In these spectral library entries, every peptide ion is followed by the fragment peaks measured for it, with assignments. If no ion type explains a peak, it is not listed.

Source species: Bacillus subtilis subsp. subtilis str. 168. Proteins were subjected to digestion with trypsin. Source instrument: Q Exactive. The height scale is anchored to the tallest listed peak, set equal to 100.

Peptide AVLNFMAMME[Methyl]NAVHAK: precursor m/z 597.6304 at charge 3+
104.054 18 immonium M
110.072 6 immonium H
120.081 25 immonium F
129.103 9 y1-H2O
130.087 3 y1-NH3
143.118 100 a2
147.114 10 y1
171.113 43 b2
175.090 7 int. MA-CO
200.140 5 y2-H2O
203.085 6 int. MA
209.104 12 int. HA
218.151 10 y2
228.135 36 int. LN
234.125 19 int. NF-CO
251.123 10 int. FM-CO
262.120 13 int. NF
279.116 7 int. FM
308.175 3 int. AVH
350.155 7 int. FMA
355.209 34 y3
375.203 17 int. LNF
393.161 7 int. NFM
454.279 6 y4
464.199 5 int. NFMA
525.313 5 y5
639.359 9 y6
782.420 15 y7
913.452 26 y8
1044.496 24 y9
1115.538 23 y10
1246.581 6 y11
Reliability: very likely

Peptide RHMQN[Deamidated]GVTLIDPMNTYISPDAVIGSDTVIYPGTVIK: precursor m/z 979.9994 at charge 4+
129.103 5 y1-H2O
136.076 10 immonium Y
147.113 14 y1
171.114 6 int. AV
173.128 5 int. VT-CO
201.124 9 int. VT
213.087 7 int. DP
216.098 4 int. NT
217.083 5 int. DT
229.120 4 int. ID
260.197 5 y2
277.158 6 int. YI
284.125 19 int. PDA
355.199 12 int. PGTV
359.269 4 y3
361.137 5 int. GSDT
371.158 7 int. SPDA
373.172 9 int. N[Deamidated]GVT
383.193 8 int. PDAV
442.304 12 y4-H2O
454.216 8 b8-H2O++
463.219 9 b8++
468.283 8 int. PGTVI
510.756 6 b9-H2O++
519.758 7 b9++
553.267 6 b4
576.306 5 b10++
614.389 100 y6
633.815 10 b11++
668.296 22 b5
682.349 5 b12++
759.436 6 y7-H2O
777.452 77 y7
824.386 5 b7
846.407 8 b15-H2O++
890.539 85 y8
925.425 8 b8
928.431 5 b16-NH3++
936.945 9 b16++
989.603 18 y9
1027.993 7 b18-H2O++
1036.982 9 b18++
1090.656 9 y10
1143.035 4 b20++
1151.601 35 b10
1178.550 20 b21++
1205.657 5 y11
1266.627 87 b11
1292.707 8 y12
1331.712 11 y13-H2O
1349.740 22 y13
1709.809 16 b15
1985.940 23 b17
2455.152 26 b22
Reliability: near certain